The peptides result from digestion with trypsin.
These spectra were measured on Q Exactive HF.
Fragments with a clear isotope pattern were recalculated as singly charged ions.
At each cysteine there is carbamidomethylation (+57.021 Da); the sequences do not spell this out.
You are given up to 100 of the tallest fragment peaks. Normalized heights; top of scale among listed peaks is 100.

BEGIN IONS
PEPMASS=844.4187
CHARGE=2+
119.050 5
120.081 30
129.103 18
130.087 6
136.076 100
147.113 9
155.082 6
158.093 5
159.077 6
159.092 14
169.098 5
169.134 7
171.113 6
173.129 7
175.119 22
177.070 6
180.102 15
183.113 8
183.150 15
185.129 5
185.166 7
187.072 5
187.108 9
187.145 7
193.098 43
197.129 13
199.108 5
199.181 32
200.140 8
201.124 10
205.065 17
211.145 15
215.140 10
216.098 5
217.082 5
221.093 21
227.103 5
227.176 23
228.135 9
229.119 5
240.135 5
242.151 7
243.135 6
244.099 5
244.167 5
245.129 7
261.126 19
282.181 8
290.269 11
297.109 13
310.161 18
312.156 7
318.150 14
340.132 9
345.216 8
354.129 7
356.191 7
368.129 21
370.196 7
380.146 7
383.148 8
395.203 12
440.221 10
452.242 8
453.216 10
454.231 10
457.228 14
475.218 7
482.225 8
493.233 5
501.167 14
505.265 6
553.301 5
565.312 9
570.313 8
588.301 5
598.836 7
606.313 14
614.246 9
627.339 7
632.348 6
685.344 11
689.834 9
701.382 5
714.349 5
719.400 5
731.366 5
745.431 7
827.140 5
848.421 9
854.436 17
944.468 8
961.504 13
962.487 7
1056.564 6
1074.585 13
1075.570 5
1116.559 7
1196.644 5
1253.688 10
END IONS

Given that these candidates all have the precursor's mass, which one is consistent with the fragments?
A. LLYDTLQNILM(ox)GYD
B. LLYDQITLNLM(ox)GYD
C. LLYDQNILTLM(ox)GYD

It is A, LLYDTLQNILM(ox)GYD.

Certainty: very high, 99%
Assigned peaks: 297.109 is y2, 354.129 is y3, 501.167 is y4, 614.246 is y5, 227.176 is b2, 505.265 is b4, 606.313 is b5, 719.400 is b6, 961.504 is b8, 1074.585 is b9, 588.301 is b5-H2O, 701.382 is b6-H2O, 944.468 is b8-NH3, 1056.564 is b9-H2O, 199.181 is a2, 318.150 is LM(ox)G internal, 356.191 is LQN internal, 368.129 is M(ox)GY internal, 380.146 is YDT internal, 493.233 is LYDT internal, 136.076 is imm(Y)